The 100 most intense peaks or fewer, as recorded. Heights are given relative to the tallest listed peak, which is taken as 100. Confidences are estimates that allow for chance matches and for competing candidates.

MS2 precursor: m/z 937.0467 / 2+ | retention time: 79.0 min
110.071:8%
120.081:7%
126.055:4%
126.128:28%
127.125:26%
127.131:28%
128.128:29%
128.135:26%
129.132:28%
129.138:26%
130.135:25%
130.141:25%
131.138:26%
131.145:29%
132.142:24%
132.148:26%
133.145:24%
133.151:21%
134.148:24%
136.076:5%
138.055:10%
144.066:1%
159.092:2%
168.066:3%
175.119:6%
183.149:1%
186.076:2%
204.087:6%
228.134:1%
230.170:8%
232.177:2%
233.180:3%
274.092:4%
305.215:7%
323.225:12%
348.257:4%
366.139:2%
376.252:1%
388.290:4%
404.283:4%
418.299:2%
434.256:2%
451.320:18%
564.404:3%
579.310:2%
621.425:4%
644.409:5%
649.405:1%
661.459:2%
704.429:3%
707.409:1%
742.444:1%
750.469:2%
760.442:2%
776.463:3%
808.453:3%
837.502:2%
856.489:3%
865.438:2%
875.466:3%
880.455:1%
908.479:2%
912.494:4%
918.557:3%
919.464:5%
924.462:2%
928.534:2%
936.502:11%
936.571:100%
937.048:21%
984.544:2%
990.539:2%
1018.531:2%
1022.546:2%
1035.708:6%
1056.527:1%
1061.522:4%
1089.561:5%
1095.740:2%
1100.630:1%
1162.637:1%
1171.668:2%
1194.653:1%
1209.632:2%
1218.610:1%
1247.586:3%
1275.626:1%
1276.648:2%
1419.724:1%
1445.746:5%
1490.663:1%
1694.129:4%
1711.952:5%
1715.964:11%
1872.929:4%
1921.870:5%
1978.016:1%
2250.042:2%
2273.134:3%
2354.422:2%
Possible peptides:
1. [TMTpro]-VVC[Carbamidomethyl]LIQNGSFK[TMTpro], probability 99%
Molecular formula: C72[13C]14H143N17[15N]4O22S
Precursor mass error: +0.0 ppm
Explained intensity: 58%
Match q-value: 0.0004
Residues whose order the peaks leave open: V2-L4, G8-F10
Fragment annotation: 120.081 -> immonium F, 126.128 -> reporter, 127.125 -> reporter, 127.131 -> reporter, 128.128 -> reporter, 128.135 -> reporter, 129.132 -> reporter, 129.138 -> reporter, 130.135 -> reporter, 130.141 -> reporter, 131.138 -> reporter, 131.145 -> reporter, 132.142 -> reporter, 132.148 -> reporter, 133.145 -> reporter, 133.151 -> reporter, 134.148 -> reporter, 305.215 -> whole tag, 404.283 -> b(1), 451.320 -> y(1), 742.444 -> y(4), 776.463 -> b(4), 856.489 -> y(5), 928.534 -> parent-NH3++, 937.048 -> parent++, 984.544 -> y(6)

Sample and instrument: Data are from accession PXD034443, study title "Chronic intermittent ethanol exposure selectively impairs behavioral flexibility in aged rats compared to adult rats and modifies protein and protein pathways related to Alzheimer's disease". Material from Rattus norvegicus was analysed. Conditions of this sample: material: hippocampus; time: young adult (8 weeks old at start); tmt mix: ethanol gavage and water gavage rats; fraction: 23. The peptides come from proteins digested with trypsin. Acquisition was done on Q Exactive HF.